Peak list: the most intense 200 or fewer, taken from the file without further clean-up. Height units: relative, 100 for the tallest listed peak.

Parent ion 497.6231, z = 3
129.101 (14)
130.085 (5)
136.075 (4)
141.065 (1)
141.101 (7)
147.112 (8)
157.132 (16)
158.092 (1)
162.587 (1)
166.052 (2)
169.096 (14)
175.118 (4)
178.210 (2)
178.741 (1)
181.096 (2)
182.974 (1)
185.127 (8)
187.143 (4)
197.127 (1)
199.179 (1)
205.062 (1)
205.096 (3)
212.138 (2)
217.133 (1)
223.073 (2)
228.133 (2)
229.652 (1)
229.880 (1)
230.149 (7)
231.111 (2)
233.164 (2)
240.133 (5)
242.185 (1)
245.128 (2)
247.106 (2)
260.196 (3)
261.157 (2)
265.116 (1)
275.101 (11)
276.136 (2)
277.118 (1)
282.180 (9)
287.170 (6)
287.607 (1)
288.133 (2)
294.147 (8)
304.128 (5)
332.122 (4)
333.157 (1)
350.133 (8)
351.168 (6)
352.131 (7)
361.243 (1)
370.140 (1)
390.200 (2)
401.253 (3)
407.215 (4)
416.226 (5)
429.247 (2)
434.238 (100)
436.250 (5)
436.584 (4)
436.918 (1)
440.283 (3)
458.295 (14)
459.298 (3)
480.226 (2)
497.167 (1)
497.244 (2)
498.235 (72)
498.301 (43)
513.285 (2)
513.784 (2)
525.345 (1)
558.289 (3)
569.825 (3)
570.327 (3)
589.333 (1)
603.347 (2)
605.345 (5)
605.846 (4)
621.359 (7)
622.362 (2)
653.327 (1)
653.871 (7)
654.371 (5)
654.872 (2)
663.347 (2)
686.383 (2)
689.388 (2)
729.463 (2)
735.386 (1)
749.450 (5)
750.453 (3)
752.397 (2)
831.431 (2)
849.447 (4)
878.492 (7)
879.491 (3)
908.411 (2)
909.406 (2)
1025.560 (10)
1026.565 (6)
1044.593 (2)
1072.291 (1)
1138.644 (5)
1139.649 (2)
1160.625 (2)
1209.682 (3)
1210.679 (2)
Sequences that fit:
1. IAPALFEKYPTLK | 0.99
Modifications: none
Elemental formula: C73H115N15O18
Calculated monoisotopic mass: 1489.8545 Da
Error: -4.7 ppm
Bond coverage: 12 of 12
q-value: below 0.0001
Taxon: Flavobacterium johnsoniae
Residues the ladder does not order: none
Annotation: 147.112 -> y1; 260.196 -> y2; 361.243 -> y3; 458.295 -> y4; 229.652 -> y4++; 621.359 -> y5; 749.450 -> y6; 878.492 -> y7; 1025.560 -> y8; 513.285 -> y8++; 1138.644 -> y9; 569.825 -> y9++; 1209.682 -> y10; 605.345 -> y10++; 653.871 -> y11++; 436.250 -> y11+++; 689.388 -> y12++; 185.127 -> b2; 282.180 -> b3; 129.101 -> y1-H2O; 130.085 -> y1-NH3; 242.185 -> y2-H2O; 440.283 -> y4-H2O; 603.347 -> y5-H2O; 157.132 -> a2; 240.133 -> internal-APA; 390.200 -> internal-LFE; 429.247 -> internal-PALF; 558.289 -> internal-PALFE; 686.383 -> internal-PALFEK; 136.075 -> Imm-Y; 436.584 -> y11+++ 13C; 436.918 -> y11+++ 13C2; 459.298 -> y4 13C; 513.784 -> y8++ 13C; 570.327 -> y9++ 13C; 605.846 -> y10++ 13C; 622.362 -> y5 13C; 654.371 -> y11++ 13C; 654.872 -> y11++ 13C2; 750.453 -> y6 13C; 879.491 -> y7 13C; 1026.565 -> y8 13C; 1139.649 -> y9 13C; 1210.679 -> y10 13C

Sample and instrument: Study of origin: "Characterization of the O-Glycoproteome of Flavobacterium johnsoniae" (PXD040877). Derived from Flavobacterium johnsoniae UW101. Experimental condition: strain: UW101; material: soluble fraction; extract: SDS-PAGE gel bands, trypsin digest. The peptides result from digestion with trypsin. Data acquired on Orbitrap Fusion Lumos.